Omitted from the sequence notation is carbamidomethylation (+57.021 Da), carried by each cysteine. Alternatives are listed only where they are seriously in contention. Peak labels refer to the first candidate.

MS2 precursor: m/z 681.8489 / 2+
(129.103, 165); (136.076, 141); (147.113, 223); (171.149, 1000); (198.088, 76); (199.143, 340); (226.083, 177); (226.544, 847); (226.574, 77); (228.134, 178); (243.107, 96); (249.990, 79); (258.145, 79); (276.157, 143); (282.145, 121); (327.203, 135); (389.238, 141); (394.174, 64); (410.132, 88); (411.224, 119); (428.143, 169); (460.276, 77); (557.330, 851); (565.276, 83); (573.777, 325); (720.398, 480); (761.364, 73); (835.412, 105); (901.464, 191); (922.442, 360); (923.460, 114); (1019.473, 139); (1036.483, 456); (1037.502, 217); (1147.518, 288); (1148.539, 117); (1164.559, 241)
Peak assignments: 147.11: y1, 276.16: y2, 389.24: y3, 460.28: y4, 557.33: y5, 720.40: y6, 835.41: y7, 922.44: y8, 1036.48: y9, 1164.56: y10, 199.14: b2, 327.20: b3, 129.10: y1-H2O, 258.15: y2-H2O, 1019.47: y9-NH3, 1147.52: y10-NH3, 573.78: y10-H2O++, 171.15: a2, 228.13: int(VQ), 243.11: int(QN), 411.22: int(PALE), 136.08: immonium Y
ID: VVQNSDYPALEK (confidence 0.99)
PTMs: none | Chemical formula: C60H95N15O21 | Precursor mass error: +0.4 ppm | Share of listed intensity explained: 71% | Bonds covered: 10 of 11 | From protein: Probable threonine--tRNA ligase, cytoplasmic (FOMPIDRAFT_1026618, S8F2H6) | Protein positions: 190-201 | Observed mass: 1361.683 Da

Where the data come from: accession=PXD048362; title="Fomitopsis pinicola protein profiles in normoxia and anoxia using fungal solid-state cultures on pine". Sample origin: Fomitopsis pinicola. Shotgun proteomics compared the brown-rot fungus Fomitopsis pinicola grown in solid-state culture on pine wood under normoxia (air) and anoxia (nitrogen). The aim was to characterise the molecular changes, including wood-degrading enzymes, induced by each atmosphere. The proteins were cleaved with trypsin. Instrument for these spectra: Orbitrap Exploris 480.